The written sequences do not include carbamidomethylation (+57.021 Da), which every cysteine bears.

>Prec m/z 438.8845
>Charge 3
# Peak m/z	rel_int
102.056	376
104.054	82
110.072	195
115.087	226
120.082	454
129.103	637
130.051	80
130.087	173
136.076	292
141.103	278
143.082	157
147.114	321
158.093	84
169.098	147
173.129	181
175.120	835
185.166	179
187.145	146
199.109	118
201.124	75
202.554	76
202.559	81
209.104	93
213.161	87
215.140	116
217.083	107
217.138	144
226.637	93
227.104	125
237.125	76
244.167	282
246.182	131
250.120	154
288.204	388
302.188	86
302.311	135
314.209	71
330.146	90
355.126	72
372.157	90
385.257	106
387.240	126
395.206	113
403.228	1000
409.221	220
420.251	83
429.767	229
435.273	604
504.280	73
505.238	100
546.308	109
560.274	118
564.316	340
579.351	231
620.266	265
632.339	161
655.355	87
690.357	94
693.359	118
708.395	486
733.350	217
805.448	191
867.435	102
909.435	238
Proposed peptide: NYKSEEEFIR, probability 0.99
Formula: C58H87N15O20; Intensity explained: 31%
Annotated peaks: 175.120 y1+, 435.273 y3+, 120.082 imm. F, 288.204 y2+, 102.056 imm. E, 564.316 y4+, 136.076 imm. Y, 909.435 y7+, 250.120 a2+, 693.359 y5+, 546.308 y4-H2O+, 158.093 y1-NH3+

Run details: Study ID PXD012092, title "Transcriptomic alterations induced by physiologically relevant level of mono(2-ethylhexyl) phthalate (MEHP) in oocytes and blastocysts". Biological source: Bos taurus. Sample details: material: in vitro matured oocytes (pool of 200). Digestion: trypsin. Recorded on Q Exactive.